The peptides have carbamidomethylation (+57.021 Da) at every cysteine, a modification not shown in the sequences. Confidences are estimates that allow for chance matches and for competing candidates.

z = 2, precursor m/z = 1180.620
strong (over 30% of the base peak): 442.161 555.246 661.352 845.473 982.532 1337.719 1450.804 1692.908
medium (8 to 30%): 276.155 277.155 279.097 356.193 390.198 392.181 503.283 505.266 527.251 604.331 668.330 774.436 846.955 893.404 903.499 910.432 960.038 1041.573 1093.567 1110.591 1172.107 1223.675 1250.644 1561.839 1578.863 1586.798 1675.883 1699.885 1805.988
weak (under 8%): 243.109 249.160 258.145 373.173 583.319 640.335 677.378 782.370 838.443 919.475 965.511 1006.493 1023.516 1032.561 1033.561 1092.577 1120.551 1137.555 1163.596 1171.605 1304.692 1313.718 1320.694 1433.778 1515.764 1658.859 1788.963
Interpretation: YDYLINQLNIQHALGTLNEK
Confidence: almost certain, 99%
PTMs: none
Theoretical neutral mass: 2359.2172 Da
Taxon: Photorhabdus laumondii
Measured neutral mass: 2359.225 Da
Order not fixed by the main ion series: Y1-D2, E19-K20
Ions assigned:
  442.16 b(3)
  555.25 b(4)
  1692.91 y(15)
  661.35 y(6)
  1337.72 y(12)
  982.53 y(9)
  1450.80 y(13)
  845.47 y(8)
  774.44 y(7)
  279.10 b(2)
  390.20 y(3)
  1110.59 y(10)
  1172.11 prec-NH3^2
  527.25 a(4)
  392.18 internal DYL
  846.96 y(15)^2
  668.33 b(5)
  1805.99 y(16)
  1093.57 y(10)-NH3
  1223.68 y(11)
  503.28 y(4)
  1675.88 y(15)-NH3
  903.50 y(16)^2
  910.43 b(7)
  277.16 internal YL
  1578.86 y(14)
  1699.89 b(14)
  1041.57 y(18)^2
  1586.80 b(13)
  505.27 internal DYLI
  604.33 y(5)
  960.04 y(17)^2
  1561.84 y(14)-NH3
  356.19 internal INQ
  893.40 b(7)-NH3
  276.16 y(2)
  1250.64 b(10)
  1320.69 y(12)-NH3
  782.37 b(6)
  1023.52 b(8)
  243.11 internal NQ
  640.34 a(5)
  1171.61 prec-H2O^2
  373.17 y(3)-NH3
  1515.76 b(12)
  258.15 y(2)-H2O
  1092.58 y(10)-H2O
  249.16 internal YL-CO
  1032.56 y(18)-H2O^2
  1433.78 y(13)-NH3
  1788.96 y(16)-NH3
  1006.49 b(8)-NH3
  1137.56 b(9)
  838.44 y(15)-NH3^2
  965.51 y(9)-NH3

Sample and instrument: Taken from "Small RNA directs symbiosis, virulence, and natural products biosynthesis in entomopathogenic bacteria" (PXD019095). Species: Photorhabdus laumondii. Protease used: trypsin. Tandem mass spectra were obtained on Q Exactive.